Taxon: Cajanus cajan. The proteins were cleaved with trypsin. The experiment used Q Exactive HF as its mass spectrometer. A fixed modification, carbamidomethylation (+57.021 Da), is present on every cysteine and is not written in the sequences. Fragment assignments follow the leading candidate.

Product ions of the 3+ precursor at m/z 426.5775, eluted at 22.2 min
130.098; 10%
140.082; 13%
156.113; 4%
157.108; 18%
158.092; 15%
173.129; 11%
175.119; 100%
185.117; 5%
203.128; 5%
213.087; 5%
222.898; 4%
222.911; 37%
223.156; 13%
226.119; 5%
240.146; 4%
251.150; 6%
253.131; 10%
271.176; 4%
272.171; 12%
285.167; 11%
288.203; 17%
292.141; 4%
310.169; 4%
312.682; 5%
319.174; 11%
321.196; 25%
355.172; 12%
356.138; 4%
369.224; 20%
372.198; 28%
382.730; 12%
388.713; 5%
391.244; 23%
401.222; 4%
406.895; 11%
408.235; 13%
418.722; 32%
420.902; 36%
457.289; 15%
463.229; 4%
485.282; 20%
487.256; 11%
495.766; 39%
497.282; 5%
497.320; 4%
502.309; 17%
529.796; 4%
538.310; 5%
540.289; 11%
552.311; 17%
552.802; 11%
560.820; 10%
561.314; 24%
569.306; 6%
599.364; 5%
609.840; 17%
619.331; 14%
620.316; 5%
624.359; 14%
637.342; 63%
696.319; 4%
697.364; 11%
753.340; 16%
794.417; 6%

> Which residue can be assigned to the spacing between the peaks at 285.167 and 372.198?
Gap of 87.031 observed, consistent with residue mass 87.032 for serine (S).

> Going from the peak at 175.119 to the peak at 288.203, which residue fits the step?
Peak-to-peak difference 113.084; matches leucine or isoleucine (L/I), residue mass 113.084.

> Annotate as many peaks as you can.
y1-18 (157.108) | y1-17 (158.092) | y1 (175.119) | int(PD) (213.087) | int(HI-28) (223.156) | int(HI) (251.150) | y2-17 (271.176) | b2 (285.167) | y2 (288.203) | y5-18^2 (310.169) | b5-17^2 (312.682) | y5^2 (319.174) | b5^2 (321.196) | b3-17 (355.172) | b3 (372.198) | y6-17^2 (388.713) | y3-17 (408.235) | b7-17^2 (418.722) | p-17^3 (420.902) | a4 (457.289) | int(PDHI) (463.229) | b4 (485.282) | b8-17^2 (487.256) | b8^2 (495.766) | y8^2 (497.282) | y4 (540.289) | b9^2 (552.311) | y9-17^2 (552.802) | y9^2 (561.314) | y5-18 (619.331) | y5-17 (620.316) | b5-17 (624.359) | y5 (637.342)

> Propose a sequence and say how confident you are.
{"RQSLRPDHIR": "high, 99%"}

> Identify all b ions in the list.
b2, b3, b4, b5, b8 and b9.

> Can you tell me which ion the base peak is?
m/z 175.119 is identified as y1, representing the last residue (R), charge 1+.